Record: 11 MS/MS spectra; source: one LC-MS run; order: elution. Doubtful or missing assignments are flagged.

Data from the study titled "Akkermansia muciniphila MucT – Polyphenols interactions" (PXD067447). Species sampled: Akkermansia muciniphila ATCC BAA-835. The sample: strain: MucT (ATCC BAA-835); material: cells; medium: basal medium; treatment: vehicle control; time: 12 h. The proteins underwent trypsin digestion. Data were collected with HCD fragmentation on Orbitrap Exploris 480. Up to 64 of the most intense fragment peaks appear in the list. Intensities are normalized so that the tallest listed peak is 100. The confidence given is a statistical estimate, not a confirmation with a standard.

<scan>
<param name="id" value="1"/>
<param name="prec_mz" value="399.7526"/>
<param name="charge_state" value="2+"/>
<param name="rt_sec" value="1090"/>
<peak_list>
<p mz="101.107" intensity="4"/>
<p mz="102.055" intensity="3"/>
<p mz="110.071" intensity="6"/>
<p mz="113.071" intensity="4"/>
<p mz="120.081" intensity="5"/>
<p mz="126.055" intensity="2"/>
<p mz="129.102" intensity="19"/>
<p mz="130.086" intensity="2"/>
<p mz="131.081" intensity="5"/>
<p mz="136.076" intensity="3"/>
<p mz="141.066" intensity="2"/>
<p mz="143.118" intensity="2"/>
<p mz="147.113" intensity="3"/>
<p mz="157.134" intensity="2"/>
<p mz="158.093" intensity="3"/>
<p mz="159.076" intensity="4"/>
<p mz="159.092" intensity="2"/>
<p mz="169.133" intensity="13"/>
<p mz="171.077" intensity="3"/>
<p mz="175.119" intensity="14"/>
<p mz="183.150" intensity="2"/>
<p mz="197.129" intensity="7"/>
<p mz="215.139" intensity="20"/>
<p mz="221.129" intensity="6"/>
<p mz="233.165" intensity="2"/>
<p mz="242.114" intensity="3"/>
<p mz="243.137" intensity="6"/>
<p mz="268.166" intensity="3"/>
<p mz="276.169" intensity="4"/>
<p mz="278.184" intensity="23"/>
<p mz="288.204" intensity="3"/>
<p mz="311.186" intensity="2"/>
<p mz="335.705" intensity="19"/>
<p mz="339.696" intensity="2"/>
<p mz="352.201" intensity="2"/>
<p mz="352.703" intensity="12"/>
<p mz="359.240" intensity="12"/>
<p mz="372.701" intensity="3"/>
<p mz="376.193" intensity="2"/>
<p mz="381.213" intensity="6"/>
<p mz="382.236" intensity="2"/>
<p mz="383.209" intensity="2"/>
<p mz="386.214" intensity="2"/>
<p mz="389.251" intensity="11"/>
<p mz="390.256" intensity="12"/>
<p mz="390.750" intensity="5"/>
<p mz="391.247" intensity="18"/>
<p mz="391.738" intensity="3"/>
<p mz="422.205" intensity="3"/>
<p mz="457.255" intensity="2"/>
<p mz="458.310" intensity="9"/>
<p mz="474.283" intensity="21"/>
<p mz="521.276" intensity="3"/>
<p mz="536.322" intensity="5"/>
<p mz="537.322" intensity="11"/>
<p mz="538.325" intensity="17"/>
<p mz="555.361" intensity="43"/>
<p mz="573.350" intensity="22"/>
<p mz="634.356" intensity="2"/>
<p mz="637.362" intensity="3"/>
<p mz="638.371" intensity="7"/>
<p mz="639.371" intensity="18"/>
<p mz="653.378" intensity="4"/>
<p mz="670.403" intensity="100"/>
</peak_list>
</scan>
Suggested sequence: unidentified

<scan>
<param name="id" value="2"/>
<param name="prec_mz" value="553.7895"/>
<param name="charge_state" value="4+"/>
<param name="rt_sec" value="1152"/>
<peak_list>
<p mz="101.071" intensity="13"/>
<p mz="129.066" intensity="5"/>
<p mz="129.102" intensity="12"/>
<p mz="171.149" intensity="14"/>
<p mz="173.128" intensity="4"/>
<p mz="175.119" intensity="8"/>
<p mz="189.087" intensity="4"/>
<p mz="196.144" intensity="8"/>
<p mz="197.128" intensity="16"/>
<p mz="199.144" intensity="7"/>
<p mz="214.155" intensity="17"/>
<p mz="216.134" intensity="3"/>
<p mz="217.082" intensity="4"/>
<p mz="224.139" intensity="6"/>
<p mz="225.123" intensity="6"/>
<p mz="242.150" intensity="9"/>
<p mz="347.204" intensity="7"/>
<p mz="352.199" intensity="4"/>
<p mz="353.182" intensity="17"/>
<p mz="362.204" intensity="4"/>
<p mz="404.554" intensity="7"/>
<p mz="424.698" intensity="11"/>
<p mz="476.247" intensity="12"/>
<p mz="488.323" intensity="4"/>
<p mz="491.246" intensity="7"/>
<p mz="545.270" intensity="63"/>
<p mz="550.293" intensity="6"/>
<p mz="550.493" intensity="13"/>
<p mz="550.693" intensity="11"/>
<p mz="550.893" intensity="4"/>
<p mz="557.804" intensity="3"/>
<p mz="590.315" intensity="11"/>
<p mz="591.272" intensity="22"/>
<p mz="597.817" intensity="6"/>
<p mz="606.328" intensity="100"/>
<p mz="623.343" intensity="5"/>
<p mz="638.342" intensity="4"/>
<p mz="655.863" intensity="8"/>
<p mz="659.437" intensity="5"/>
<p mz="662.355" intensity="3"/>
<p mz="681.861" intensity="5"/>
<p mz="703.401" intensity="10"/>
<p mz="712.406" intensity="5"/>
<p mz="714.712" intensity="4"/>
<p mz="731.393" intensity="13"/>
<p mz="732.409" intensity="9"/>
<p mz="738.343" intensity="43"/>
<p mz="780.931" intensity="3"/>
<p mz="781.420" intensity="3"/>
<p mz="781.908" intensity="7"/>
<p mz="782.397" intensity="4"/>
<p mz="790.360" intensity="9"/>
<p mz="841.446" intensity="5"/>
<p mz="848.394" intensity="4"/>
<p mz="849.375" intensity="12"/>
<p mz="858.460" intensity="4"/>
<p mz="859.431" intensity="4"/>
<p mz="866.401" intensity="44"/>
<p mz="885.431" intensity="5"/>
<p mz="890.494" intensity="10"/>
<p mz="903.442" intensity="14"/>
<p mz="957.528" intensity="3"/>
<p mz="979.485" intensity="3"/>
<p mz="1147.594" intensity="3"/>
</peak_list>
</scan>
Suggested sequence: unknown
Seems to contain ions of: QIQFDETAR, 2+, precursor 554.27. Ions: y1 175.119, b2 242.150, y3 347.204, y4 476.247, y5 591.272, y6 738.343, y7 866.401, y8 979.485

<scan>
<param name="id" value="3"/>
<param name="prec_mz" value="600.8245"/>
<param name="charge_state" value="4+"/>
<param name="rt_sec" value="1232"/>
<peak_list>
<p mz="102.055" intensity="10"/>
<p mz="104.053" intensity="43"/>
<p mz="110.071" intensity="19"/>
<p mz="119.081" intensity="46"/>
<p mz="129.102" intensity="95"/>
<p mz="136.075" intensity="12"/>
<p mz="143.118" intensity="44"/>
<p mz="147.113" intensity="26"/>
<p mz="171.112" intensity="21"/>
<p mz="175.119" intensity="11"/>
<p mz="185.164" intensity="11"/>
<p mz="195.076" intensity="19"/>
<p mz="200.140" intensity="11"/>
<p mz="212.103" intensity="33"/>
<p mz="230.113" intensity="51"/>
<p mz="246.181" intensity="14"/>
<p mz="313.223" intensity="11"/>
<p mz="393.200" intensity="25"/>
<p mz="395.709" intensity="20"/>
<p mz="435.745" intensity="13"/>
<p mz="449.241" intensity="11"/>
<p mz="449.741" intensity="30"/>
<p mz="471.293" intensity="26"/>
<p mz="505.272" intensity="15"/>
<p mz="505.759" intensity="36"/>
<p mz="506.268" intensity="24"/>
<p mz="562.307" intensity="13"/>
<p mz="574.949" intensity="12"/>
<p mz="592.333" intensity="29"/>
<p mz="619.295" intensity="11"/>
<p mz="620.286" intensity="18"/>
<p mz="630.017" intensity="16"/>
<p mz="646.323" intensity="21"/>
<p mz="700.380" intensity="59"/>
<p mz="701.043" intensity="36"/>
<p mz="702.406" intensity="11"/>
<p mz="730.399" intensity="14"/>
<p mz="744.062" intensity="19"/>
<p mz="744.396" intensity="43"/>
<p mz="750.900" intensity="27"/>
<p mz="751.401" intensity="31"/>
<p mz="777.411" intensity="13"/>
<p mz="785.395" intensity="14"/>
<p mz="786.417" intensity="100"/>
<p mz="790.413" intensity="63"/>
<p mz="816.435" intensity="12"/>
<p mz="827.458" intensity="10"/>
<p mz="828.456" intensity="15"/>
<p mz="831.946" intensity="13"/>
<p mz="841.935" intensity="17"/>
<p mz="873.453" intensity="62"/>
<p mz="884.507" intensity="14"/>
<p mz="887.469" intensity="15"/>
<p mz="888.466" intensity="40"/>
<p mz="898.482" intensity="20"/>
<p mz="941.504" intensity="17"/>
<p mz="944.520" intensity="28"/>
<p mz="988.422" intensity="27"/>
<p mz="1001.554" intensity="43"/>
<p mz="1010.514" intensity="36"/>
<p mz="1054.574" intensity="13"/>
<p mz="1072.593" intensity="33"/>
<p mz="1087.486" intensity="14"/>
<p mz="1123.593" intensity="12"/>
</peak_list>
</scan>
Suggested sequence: GLMPNPKTGTVTDDTAKAVKEVK (75%)
Fragment ions:
102.055  imm E
104.053  imm M
129.102  y1-18
143.118  a2
147.113  y1
171.112  b2
246.181  y2
630.017  y18^3+
700.380  y20^3+
744.062  y21^3+
744.396  y14-17^2+
831.946  y16^2+
944.520  y18^2+
Looks chimeric with: TQATYLLHGAVSQQQR, 3+, precursor 600.98. Ions: y1 175.119, b2 230.113, y5 646.323, y7 816.435, y8 873.453, y9 1010.514, y10 1123.593

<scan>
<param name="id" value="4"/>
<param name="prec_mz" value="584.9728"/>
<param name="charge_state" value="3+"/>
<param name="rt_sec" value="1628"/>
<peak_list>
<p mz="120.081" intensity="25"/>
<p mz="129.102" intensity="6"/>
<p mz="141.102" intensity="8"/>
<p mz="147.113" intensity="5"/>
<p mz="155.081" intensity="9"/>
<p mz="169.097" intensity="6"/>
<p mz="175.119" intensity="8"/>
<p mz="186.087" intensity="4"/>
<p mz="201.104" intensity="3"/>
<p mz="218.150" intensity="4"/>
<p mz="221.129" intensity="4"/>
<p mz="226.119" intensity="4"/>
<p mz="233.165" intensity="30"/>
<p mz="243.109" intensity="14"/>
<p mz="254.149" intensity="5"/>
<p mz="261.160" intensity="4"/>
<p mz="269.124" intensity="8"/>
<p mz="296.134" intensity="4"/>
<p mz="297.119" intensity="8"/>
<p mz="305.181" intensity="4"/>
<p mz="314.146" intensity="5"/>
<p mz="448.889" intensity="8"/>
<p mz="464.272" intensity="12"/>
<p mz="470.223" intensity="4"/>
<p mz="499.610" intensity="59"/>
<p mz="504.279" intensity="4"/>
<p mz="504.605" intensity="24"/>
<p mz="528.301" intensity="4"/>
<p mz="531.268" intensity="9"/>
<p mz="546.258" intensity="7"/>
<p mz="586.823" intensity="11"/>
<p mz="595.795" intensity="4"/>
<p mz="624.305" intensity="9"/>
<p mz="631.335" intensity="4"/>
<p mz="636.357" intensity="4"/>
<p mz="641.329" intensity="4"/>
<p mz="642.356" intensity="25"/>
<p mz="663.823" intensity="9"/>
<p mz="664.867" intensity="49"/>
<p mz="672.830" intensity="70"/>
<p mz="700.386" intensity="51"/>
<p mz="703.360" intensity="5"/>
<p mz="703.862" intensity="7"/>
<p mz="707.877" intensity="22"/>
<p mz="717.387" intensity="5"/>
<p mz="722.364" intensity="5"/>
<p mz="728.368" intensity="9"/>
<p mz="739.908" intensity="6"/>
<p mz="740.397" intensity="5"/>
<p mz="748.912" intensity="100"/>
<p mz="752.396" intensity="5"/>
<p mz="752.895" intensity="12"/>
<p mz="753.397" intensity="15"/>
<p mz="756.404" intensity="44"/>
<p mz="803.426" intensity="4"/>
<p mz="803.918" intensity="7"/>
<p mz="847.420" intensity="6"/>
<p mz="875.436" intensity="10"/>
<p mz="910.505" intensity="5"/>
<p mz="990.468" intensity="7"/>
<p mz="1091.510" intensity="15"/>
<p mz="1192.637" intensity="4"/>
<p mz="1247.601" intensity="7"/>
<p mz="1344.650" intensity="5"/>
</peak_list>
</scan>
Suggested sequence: no confident match

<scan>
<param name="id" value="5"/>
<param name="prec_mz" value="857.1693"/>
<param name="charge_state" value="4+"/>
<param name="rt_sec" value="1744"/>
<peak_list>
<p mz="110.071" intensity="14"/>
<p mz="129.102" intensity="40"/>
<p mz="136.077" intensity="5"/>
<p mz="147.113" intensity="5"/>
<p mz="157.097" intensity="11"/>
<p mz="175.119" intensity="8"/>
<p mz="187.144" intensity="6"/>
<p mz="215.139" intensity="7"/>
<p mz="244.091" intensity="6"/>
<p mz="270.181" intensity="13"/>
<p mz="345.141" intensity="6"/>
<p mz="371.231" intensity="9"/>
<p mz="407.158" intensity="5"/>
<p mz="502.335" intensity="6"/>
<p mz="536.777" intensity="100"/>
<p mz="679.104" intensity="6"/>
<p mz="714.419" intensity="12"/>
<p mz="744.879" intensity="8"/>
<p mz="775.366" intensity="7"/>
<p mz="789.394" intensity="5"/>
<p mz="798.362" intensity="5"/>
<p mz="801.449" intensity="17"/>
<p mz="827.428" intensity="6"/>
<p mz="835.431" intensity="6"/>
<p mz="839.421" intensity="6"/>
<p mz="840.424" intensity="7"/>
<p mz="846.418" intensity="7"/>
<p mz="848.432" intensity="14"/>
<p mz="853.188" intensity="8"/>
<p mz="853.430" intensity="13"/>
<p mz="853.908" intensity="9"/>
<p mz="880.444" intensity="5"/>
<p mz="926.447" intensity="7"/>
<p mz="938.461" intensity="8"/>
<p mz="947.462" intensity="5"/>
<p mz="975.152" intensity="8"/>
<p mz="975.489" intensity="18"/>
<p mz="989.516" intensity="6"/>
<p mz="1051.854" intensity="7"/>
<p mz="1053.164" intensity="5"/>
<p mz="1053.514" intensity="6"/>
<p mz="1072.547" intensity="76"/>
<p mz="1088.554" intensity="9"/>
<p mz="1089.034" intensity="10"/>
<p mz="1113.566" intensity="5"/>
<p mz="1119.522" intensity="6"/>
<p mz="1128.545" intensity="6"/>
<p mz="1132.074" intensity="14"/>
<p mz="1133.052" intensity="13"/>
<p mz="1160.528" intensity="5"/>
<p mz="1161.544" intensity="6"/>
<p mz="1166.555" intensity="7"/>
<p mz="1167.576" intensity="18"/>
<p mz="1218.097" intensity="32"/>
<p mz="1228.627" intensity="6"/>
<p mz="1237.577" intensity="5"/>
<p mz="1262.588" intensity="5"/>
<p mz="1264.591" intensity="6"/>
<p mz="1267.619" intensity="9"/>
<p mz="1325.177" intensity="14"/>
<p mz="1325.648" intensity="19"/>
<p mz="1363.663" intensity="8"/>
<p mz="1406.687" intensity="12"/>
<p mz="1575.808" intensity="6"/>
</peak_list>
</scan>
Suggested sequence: unknown

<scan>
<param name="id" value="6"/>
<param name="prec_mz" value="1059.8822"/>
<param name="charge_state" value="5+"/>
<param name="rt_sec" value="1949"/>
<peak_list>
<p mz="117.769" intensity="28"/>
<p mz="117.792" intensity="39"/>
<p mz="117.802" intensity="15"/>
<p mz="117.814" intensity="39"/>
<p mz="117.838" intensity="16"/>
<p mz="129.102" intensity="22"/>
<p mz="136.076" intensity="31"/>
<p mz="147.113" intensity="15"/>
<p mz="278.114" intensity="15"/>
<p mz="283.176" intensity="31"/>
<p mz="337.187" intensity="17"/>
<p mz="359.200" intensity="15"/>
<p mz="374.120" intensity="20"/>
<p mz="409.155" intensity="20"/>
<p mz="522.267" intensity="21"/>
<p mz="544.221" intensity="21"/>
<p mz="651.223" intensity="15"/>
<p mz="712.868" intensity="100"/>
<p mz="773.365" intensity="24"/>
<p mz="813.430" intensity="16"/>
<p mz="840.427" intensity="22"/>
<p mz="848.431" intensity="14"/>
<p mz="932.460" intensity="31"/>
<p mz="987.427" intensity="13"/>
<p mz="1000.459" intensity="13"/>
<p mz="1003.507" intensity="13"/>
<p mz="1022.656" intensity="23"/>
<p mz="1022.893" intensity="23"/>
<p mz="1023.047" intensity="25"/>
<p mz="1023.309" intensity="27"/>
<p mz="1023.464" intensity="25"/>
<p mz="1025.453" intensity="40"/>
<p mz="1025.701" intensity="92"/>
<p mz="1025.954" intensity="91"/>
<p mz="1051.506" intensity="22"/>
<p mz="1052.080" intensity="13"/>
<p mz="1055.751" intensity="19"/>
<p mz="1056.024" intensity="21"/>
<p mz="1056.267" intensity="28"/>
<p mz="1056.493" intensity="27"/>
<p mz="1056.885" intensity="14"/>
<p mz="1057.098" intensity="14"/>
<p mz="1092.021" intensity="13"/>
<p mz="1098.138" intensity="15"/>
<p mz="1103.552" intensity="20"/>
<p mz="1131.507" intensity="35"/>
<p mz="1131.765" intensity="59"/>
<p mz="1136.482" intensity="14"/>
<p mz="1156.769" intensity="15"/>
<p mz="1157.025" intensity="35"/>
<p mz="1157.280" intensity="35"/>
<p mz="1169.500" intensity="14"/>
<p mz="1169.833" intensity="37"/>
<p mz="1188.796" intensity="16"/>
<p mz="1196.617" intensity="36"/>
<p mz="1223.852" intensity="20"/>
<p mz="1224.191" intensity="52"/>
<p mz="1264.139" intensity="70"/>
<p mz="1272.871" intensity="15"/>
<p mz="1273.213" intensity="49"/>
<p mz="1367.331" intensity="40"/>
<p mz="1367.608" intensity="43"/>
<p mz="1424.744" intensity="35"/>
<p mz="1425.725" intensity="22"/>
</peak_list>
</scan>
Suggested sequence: unidentified

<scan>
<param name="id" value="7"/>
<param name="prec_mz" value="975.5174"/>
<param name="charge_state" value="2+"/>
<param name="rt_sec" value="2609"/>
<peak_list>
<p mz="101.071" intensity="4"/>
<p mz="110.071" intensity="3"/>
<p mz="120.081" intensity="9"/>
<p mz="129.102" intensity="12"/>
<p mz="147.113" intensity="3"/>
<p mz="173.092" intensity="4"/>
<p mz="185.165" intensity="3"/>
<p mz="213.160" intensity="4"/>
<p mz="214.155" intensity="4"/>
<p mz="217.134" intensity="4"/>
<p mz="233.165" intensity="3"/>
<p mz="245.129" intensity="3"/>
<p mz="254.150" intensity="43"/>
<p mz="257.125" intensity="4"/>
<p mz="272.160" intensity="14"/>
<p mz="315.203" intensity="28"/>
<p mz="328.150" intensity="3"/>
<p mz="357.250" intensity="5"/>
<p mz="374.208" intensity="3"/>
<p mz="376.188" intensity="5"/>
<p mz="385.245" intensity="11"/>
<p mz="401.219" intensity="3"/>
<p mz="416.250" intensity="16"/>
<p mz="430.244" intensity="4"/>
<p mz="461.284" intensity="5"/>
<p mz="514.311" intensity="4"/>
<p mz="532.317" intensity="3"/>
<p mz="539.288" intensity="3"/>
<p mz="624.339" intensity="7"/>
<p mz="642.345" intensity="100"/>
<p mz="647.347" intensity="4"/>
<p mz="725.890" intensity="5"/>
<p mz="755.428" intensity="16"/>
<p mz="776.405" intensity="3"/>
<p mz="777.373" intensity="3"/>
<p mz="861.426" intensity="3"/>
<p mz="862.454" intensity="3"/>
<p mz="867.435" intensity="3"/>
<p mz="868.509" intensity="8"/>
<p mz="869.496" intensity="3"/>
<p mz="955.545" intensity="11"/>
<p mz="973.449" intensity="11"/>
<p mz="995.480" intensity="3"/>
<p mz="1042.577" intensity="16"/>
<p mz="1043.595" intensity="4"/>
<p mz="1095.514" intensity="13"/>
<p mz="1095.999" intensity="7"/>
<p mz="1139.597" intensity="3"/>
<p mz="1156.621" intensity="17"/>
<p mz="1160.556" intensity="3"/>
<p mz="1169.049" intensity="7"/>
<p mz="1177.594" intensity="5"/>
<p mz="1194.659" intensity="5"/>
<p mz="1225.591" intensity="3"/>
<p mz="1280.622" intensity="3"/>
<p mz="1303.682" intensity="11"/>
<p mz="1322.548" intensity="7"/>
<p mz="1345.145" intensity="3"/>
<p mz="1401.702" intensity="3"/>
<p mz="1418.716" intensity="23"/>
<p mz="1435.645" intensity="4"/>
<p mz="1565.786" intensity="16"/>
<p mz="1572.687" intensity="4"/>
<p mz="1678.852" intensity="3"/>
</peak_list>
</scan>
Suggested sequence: unassigned

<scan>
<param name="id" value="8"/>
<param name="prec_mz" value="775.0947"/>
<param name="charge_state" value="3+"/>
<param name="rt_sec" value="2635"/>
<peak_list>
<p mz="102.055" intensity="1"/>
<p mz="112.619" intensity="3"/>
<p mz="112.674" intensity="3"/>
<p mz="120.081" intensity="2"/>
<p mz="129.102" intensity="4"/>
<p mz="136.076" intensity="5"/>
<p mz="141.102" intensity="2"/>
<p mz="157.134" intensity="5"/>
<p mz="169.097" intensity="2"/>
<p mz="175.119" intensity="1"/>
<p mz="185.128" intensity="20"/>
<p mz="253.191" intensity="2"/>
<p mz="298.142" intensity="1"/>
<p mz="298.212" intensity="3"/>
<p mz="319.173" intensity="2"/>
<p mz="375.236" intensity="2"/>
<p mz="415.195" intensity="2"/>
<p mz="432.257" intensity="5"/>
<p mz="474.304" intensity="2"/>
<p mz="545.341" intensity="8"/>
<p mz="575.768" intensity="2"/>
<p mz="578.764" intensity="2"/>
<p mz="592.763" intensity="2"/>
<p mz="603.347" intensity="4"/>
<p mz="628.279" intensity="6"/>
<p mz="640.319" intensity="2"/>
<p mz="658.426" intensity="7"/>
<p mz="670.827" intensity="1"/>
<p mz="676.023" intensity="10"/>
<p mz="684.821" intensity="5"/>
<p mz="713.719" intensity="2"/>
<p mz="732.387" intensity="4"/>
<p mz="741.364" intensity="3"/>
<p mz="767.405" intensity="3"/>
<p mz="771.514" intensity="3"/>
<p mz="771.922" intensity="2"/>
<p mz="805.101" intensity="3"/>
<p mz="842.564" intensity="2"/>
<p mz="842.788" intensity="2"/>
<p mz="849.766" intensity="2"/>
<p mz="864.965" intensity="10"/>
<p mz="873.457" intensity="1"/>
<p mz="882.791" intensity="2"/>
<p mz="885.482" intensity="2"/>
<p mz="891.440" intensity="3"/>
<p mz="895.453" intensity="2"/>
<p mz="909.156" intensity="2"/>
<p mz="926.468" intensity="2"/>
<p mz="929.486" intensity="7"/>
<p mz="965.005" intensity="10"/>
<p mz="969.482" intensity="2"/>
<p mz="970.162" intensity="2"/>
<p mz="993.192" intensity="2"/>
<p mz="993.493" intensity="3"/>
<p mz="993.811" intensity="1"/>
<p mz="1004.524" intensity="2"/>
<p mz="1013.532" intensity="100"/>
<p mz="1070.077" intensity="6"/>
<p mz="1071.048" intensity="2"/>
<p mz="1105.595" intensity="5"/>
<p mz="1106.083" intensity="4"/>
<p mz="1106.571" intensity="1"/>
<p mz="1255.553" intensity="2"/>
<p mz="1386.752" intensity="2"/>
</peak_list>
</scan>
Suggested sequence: unidentified

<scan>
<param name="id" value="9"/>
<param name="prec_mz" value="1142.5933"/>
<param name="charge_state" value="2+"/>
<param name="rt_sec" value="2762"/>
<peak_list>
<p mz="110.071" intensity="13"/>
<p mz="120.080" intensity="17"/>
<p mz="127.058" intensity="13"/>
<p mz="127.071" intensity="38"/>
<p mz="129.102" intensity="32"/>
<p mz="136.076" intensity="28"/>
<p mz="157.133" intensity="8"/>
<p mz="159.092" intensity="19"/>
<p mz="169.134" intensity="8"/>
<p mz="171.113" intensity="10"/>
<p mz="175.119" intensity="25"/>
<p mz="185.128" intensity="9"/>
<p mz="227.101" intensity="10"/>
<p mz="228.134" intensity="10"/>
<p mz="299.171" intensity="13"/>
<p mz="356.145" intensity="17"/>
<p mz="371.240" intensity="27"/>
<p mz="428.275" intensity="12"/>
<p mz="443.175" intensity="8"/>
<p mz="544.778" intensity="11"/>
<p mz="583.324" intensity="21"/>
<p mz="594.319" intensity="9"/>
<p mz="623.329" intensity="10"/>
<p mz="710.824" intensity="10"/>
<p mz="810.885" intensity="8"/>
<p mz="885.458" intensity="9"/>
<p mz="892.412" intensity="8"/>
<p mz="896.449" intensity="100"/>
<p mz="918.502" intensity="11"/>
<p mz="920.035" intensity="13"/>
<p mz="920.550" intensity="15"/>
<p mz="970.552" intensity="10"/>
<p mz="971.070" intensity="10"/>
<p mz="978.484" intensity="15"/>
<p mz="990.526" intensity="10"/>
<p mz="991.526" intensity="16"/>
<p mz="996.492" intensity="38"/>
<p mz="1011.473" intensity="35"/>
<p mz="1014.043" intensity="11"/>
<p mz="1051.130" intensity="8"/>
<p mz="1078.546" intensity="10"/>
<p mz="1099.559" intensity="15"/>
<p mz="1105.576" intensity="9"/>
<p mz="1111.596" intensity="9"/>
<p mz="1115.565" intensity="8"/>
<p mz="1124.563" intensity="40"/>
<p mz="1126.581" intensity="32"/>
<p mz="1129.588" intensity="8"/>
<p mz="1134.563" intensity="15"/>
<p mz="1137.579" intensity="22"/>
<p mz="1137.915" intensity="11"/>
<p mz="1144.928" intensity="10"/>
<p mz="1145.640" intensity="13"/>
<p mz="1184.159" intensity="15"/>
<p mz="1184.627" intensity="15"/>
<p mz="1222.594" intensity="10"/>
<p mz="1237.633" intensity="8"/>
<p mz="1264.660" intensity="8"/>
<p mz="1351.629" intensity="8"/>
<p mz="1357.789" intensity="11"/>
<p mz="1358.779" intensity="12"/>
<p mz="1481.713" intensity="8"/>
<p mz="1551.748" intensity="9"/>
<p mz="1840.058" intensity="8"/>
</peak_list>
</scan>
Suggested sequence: no peptide assigned

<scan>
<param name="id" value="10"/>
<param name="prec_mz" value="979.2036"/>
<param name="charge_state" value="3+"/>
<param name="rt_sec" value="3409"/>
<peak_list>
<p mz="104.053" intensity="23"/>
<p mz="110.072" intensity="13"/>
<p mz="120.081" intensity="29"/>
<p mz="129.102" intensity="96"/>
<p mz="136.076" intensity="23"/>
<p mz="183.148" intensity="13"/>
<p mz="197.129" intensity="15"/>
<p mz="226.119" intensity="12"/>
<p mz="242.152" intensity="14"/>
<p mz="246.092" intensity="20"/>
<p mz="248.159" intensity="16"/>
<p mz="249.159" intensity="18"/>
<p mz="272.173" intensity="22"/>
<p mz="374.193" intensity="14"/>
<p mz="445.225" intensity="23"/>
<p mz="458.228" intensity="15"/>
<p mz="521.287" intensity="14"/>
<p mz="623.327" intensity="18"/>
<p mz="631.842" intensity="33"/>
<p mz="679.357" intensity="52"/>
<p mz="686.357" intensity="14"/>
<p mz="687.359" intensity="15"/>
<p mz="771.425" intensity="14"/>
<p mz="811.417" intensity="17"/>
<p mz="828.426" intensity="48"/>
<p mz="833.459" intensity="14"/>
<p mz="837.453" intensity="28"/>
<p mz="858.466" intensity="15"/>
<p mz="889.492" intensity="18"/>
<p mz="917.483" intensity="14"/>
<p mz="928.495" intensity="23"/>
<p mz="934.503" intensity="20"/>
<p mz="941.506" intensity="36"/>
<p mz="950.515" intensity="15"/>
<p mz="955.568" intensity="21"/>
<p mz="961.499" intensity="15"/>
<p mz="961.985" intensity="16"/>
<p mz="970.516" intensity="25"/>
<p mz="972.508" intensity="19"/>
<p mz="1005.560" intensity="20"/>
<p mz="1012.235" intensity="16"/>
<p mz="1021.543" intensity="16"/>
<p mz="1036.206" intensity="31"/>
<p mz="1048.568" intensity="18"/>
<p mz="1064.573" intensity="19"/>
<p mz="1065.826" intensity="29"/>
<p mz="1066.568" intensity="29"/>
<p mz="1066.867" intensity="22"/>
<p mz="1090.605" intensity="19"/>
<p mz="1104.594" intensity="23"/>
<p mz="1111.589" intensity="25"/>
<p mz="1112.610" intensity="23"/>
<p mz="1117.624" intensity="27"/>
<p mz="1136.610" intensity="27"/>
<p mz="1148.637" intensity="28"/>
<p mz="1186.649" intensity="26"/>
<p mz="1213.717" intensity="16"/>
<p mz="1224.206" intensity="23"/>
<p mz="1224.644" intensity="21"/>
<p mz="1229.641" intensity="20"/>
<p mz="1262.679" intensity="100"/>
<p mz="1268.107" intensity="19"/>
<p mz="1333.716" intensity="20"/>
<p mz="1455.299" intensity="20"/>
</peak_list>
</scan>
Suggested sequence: no reliable match

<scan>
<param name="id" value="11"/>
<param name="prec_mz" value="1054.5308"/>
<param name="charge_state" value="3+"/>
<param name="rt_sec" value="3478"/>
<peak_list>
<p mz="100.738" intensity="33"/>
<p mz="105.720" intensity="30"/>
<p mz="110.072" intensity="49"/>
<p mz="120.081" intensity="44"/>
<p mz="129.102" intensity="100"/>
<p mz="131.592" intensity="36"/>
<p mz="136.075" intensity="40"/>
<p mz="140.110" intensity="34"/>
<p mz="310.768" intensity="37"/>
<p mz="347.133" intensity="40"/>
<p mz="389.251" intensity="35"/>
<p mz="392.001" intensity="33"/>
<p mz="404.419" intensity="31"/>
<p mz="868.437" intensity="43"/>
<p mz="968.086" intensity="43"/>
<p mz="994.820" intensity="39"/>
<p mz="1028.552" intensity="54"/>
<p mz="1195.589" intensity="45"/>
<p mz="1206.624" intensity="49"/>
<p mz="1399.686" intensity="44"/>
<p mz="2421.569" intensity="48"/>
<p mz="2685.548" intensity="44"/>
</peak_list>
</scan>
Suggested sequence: no reliable match